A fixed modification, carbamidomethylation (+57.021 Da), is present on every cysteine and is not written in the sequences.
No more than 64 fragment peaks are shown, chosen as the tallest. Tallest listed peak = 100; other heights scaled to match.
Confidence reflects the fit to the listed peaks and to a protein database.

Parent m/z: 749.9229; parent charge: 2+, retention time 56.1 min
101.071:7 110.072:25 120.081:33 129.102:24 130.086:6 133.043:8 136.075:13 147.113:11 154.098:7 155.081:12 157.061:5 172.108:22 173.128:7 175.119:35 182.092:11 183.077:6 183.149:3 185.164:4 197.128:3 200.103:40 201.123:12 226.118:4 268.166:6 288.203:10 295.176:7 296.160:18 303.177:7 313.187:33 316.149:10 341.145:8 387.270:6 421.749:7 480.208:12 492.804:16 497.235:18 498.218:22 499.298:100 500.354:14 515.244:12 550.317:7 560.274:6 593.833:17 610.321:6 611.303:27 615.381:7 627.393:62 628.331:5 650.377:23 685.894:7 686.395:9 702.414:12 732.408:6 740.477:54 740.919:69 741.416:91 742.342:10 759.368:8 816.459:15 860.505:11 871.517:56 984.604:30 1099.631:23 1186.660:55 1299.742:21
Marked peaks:
- y1, 175.119
- y2, 303.177
- y4, 499.298
- y5, 627.393
- y6, 740.477
- y7, 871.517
- y8, 984.604
- y8++, 492.804
- y9, 1099.631
- y9++, 550.317
- y10, 1186.660
- y10++, 593.833
- y11, 1299.742
- y11++, 650.377
- y12++, 685.894
- b2, 200.103
- b3, 313.187
- b5, 515.244
- b6, 628.331
- b7, 759.368
- b2-H2O, 182.092
- b2-NH3, 183.077
- b3-H2O, 295.176
- b3-NH3, 296.160
- b5-H2O, 497.235
- b5-NH3, 498.218
- b6-H2O, 610.321
- b6-NH3, 611.303
- b7-NH3, 742.342
- a1, 101.071
- a2, 172.108
- p-H2O++, 740.919
- p-NH3++, 741.416
- LS-CO internal, 173.128
- PV internal, 197.128
- LS internal, 201.123
- LSD internal, 316.149
- y12++ isotope, 686.395
Proposed peptides:
  QALSDLMIKPVQR | 0.99
Modifications: none
Formula: C65H115N19O19S
Monoisotopic mass: 1497.8337 Da
Precursor error: -1.7 ppm
Backbone bonds with an ion: 11 of 12
Source protein: Rho guanine nucleotide exchange factor 17 (ARHGEF17, Q96PE2)
Protein positions: 1200-1212
Organism: Homo sapiens

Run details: The sample under study is from Homo sapiens. Experimental condition: material: kidney tissue; method: LC-MS/MS, Q Exactive HF. The protein sample was treated with trypsin for digestion. The peptide ions were fragmented by HCD.